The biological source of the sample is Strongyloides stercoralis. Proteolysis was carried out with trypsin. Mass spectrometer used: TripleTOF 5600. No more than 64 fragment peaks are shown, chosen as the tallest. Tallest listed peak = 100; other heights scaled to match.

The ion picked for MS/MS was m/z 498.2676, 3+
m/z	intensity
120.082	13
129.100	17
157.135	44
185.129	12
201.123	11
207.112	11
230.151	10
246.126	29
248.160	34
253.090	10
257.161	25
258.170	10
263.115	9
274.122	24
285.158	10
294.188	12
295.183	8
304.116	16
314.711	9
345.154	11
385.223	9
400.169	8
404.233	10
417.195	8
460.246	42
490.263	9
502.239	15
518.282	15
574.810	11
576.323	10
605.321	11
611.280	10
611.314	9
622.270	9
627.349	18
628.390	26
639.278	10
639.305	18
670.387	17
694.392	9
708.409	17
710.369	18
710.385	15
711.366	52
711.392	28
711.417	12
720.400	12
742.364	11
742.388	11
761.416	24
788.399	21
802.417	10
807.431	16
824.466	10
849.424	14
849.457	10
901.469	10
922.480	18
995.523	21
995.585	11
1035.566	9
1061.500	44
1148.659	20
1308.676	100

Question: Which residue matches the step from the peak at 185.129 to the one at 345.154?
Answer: Taking the difference yields 160.025, in agreement with cysteine (C) with carbamidomethylation, residue mass 160.031.

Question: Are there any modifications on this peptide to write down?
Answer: Yes. To be listed: carbamidomethylation on C3.

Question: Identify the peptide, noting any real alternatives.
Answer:
  AIC[+57.0215]ILDHPIPDTK [0.99]

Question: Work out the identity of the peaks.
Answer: a2 = 157.135; b2 = 185.129; y2-H2O = 230.151; y2 = 248.160; b3 = 345.154; y4 = 460.246; internal-C[+57.0215]ILD = 502.239; y9++ = 518.282; y10++ = 574.810; y6 = 670.387; y12++ = 711.366; y7 = 807.431; y8 = 922.480; y9 = 1035.566; y10 = 1148.659; y11 = 1308.676

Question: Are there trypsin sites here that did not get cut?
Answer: Zero missed sites.